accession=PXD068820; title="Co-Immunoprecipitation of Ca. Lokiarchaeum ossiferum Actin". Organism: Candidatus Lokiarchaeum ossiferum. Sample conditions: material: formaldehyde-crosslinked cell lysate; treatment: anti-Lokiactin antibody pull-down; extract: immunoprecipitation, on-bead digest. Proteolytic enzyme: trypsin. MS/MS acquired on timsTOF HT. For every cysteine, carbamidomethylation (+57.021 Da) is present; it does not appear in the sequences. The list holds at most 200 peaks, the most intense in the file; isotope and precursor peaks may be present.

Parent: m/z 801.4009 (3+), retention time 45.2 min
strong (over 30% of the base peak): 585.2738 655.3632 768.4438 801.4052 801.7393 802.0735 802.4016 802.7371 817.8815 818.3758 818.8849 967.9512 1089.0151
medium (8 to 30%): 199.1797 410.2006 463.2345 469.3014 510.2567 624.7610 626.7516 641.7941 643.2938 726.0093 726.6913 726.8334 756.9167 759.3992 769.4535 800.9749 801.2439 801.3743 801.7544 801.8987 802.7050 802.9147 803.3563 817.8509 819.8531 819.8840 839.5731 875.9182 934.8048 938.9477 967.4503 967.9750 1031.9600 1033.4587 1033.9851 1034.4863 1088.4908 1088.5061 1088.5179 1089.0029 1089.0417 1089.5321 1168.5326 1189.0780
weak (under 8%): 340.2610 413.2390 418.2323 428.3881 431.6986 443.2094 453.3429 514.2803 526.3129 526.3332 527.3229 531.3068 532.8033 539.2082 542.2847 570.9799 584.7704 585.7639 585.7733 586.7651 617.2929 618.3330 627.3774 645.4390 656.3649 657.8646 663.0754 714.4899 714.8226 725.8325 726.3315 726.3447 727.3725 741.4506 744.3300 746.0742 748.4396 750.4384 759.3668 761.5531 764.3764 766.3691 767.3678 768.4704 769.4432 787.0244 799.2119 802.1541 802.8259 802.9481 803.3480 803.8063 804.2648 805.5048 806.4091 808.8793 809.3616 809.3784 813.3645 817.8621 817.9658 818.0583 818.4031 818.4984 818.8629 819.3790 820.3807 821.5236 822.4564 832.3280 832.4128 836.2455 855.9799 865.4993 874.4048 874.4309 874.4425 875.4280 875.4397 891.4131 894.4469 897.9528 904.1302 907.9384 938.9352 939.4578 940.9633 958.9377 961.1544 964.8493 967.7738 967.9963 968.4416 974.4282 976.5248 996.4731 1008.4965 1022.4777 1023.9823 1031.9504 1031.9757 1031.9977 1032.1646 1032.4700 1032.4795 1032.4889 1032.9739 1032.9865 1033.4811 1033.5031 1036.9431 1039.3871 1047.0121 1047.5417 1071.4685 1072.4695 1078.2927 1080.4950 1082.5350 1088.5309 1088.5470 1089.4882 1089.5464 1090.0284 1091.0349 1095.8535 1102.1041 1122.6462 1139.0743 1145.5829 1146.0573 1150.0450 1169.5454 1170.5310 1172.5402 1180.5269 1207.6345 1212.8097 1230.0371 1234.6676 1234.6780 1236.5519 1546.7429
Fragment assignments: 803.3563 [y6], 974.4282 [y8], 1071.4685 [y9], 1168.5326 [y10], 584.7704 [y10^2+], 641.7941 [y11^2+], 725.8325 [y13^2+], 817.8815 [y15^2+], 874.4309 [y16^2+], 938.9477 [y17^2+], 967.4503 [y18^2+], 1031.9757 [y19^2+], 1088.5179 [y20^2+], 726.0093 [y20^3+], 340.2610 [b3], 469.3014 [b4], 526.3332 [b5], 655.3632 [b6], 768.4438 [b7], 865.4993 [b8], 1234.6780 [b12], 808.8793 [y15-18^2+], 809.3616 [y15-17^2+], 958.9377 [y18-17^2+], 750.4384 [b7-18], 199.1797 [a2], 801.4052 [p^3+], 413.2390 [internal ILEG], 656.3649 [b6 isotope], 726.3315 [y13^2+ isotope], 726.3447 [y20^3+ isotope], 769.4432 [b7 isotope], 769.4535 [b7 isotope], 801.7393 [p^3+ isotope], 802.0735 [p^3+ 2nd isotope], 802.4016 [p^3+ 3rd isotope], 809.3784 [y15-18^2+ isotope], 818.3758 [y15^2+ isotope], 939.4578 [y17^2+ isotope], 1032.4700 [y19^2+ isotope], 1032.9739 [y19^2+ 2nd isotope], 1033.4811 [y19^2+ 3rd isotope], 1169.5454 [y10 isotope]
Candidate: IILEGEIPSPANPPNGCSFHPR
Chance of being right: 99%
Chemical formula: C106H164N30O32S | Matched intensity: 40% | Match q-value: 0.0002 | Source protein: Glucose import ATP-binding protein GlcV (NEF87_000727, A0ABY6HNI6) | Protein positions: 285-306 | Species: Candidatus Lokiarchaeum | Residues whose order the peaks leave open: P10-A11, N15-G16, C17-R22